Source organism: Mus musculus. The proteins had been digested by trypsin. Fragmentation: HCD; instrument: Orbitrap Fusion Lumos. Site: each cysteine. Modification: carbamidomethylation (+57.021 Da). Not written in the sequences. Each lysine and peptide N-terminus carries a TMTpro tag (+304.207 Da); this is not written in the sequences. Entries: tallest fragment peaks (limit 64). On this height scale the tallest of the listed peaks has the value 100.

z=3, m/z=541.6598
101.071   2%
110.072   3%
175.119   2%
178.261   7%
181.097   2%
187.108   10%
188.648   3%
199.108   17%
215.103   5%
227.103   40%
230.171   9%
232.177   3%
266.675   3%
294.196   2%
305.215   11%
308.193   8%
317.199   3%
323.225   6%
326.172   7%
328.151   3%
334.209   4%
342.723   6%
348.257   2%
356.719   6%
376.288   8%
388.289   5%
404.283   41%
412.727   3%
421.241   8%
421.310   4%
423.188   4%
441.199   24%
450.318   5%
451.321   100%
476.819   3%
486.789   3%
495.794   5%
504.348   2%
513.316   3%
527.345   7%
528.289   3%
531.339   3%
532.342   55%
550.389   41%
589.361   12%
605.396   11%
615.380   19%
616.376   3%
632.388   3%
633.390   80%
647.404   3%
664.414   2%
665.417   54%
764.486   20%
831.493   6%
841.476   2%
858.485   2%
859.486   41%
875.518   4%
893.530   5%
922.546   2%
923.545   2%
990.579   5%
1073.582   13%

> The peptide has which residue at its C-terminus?
Lysine (K).

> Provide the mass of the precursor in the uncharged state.
1621.958 Da. Working: subtract the proton mass 1.00728 from the m/z, then multiply by 3.

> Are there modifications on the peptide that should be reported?
Nope.

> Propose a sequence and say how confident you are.
VQTPEVDVK [almost certain, 99%]

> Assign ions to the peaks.
y1 (451.321) | b3 (633.390) | b2 (532.342) | y3 (665.417) | b1 (404.283) | y2 (550.389) | b5 (859.486) | internal-PE (227.103) | internal-PEVD (441.199) | y4 (764.486) | b3-H2O (615.380) | internal-TP (199.108) | b7 (1073.582) | intact tag (305.215) | a3 (605.396) | internal-VD-CO (187.108) | a1 (376.288) | internal-PEV (326.172) | a5 (831.493) | internal-VD (215.103) | y6 (990.579) | y5 (893.530) | y6 2+ (495.794) | y5-H2O (875.518) | y6-H2O 2+ (486.789) | internal-TPE (328.151) | y3-H2O (647.404) | a2 (504.348) | Q immonium (101.071) | internal-TP-H2O (181.097) | b5-H2O (841.476)

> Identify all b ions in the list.
b1, b2, b3, b5 and b7.